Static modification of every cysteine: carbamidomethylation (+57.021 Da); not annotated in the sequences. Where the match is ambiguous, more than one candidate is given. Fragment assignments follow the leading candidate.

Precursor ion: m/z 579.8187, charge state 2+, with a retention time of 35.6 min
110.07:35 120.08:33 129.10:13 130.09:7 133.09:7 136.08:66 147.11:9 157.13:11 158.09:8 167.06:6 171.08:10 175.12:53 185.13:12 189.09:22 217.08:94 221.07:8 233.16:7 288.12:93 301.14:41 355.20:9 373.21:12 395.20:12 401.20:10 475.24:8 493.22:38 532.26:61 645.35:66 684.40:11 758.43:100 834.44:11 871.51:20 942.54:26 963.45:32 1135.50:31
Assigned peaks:
mz,ion
175.12,y1
475.24,y3
532.26,y4
645.35,y5
758.43,y6
871.51,y7
942.54,y8
217.08,b2
288.12,b3
401.20,b4
684.40,b7
158.09,y1-NH3
189.09,a2
373.21,a4
157.13,int. AI-CO
185.13,int. AI
110.07,imm. H
136.08,imm. Y
Candidate: TDAILLGHYR
ID confidence: 0.99
Elemental formula: C52H83N15O15 | Calculated monoisotopic mass: 1157.6193 Da | Precursor error: +3.1 ppm | Explained intensity: 72% | Bond coverage: 7 of 9 | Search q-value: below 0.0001 | From protein: F-box only protein 9 (FBXO9, Q9UK97) | Precursor neutral mass: 1157.623 Da

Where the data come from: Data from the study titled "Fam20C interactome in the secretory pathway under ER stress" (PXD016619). The specimen is from Homo sapiens. Cleaved with trypsin. Acquisition: HCD on Q Exactive.